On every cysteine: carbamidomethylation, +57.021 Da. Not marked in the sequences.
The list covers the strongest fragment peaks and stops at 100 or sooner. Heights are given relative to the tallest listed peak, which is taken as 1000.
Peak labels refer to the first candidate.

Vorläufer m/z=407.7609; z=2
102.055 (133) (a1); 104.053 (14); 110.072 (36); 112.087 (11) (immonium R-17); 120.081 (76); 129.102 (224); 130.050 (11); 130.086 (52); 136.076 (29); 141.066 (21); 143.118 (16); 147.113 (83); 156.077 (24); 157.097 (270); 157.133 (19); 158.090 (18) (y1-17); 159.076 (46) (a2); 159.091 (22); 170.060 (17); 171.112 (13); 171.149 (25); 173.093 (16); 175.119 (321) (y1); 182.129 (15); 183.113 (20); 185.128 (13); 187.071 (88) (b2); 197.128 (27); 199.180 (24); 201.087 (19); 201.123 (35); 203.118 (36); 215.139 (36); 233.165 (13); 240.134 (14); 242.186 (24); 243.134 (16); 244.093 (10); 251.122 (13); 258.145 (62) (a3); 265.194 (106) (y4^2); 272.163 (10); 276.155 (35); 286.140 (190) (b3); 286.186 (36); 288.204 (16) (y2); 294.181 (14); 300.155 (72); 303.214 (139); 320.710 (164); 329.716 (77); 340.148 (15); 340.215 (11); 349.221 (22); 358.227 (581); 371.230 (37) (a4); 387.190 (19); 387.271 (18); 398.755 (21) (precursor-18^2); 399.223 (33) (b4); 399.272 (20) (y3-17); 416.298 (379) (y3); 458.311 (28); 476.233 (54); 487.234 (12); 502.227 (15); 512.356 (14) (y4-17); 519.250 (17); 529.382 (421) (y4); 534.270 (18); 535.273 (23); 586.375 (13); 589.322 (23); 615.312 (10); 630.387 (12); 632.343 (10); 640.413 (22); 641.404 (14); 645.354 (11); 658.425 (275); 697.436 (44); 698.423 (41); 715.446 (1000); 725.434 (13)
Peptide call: EGVIKIR
P(correct): 0.70
Other candidates: VADLRLK [0.05]

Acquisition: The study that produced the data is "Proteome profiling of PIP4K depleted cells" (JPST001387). Sample origin: Homo sapiens. Sample conditions: strain: U2OS; material: cells. Cleaved with trypsin. Instrument = Q Exactive.